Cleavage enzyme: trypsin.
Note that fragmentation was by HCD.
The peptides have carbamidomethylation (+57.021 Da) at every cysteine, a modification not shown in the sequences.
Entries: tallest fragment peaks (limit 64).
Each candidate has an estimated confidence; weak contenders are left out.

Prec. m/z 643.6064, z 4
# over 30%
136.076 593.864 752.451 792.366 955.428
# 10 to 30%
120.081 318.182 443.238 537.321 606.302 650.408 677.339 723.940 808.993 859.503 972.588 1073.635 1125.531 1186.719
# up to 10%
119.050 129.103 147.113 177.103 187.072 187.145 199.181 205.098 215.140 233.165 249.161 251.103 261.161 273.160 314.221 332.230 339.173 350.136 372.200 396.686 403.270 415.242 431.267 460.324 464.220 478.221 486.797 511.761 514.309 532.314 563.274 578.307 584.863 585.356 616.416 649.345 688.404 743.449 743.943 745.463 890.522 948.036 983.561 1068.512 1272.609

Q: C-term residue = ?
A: That is lysine (K).

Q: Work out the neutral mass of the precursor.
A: Using (m/z − 1.00728) × 4, the mass is 2570.396 Da.

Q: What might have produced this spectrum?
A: {"RSQAYADYIGFILTLNEGVKGKK": "99%"}

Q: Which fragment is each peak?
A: {"147.11": "y1", "332.23": "y3", "460.32": "y4", "616.42": "y6", "745.46": "y7", "249.16": "y7³⁺", "859.50": "y8", "972.59": "y9", "486.80": "y9²⁺", "1073.64": "y10", "537.32": "y10²⁺", "1186.72": "y11", "593.86": "y11²⁺", "650.41": "y12²⁺", "723.94": "y13²⁺", "752.45": "y14²⁺", "808.99": "y15²⁺", "890.52": "y16²⁺", "948.04": "y17²⁺", "983.56": "y18²⁺", "372.20": "b3", "443.24": "b4", "606.30": "b5", "677.34": "b6", "339.17": "b6²⁺", "792.37": "b7", "396.69": "b7²⁺", "955.43": "b8", "478.22": "b8²⁺", "1068.51": "b9", "1125.53": "b10", "563.27": "b10²⁺", "1272.61": "b11", "129.10": "y1-H2O", "314.22": "y3-H2O", "584.86": "y11-H2O²⁺", "743.45": "y14-H2O²⁺", "743.94": "y14-NH3²⁺", "415.24": "a4", "578.31": "a5", "649.35": "a6", "177.10": "GF-CO internal", "187.07": "AD internal", "187.15": "LT-CO internal", "205.10": "GF internal", "215.14": "LT internal", "233.17": "FI-CO internal", "261.16": "FI internal", "318.18": "IGF internal", "350.14": "YAD internal", "431.27": "IGFI internal", "120.08": "imm(F)", "136.08": "imm(Y)"}

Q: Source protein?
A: Serine/threonine-protein phosphatase 2A activator (PTPA, Q15257), residues 41 to 63.

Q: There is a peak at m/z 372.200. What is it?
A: The m/z 372.200 peak is b3, meaning the first 3 residues (RSQ), charge 1+.